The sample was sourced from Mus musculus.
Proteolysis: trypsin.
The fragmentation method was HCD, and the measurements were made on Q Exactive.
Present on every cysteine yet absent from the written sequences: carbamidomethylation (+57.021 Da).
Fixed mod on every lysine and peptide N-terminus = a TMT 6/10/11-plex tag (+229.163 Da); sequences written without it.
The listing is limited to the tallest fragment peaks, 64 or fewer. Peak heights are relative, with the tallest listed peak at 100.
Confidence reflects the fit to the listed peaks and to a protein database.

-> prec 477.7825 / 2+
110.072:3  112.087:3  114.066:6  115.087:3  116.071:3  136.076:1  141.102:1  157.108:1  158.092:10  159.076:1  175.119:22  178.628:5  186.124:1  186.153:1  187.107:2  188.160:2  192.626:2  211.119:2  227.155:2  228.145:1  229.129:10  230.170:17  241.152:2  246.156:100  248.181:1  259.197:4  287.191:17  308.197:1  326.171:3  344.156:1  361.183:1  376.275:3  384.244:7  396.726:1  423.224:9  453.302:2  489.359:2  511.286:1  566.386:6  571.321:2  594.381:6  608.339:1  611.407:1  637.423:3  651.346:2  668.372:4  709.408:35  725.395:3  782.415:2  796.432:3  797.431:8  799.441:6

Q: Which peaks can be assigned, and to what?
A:
  175.119 y1
  246.156 y2
  361.183 y3
  571.321 y5
  668.372 y6
  287.191 b1
  384.244 b2
  594.381 b4
  709.408 b5
  157.108 y1-H2O
  158.092 y1-NH3
  228.145 y2-H2O
  229.129 y2-NH3
  344.156 y3-NH3
  651.346 y6-NH3
  259.197 a1
  453.302 a3
  566.386 a4
  308.197 int. PPL
  326.171 int. PLD
  423.224 int. PPLD
  112.087 R-NH3 immonium
  230.170 cleaved tag

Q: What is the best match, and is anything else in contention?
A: GPPLDAR
P(correct): 98%

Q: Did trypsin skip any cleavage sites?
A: There are none.

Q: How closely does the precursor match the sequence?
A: The theoretical value, m/z 477.7821, yields a relative error of +0.8 ppm.

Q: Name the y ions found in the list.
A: y1, y2, y3, y5 and y6.

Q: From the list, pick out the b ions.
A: b1, b2, b4 and b5.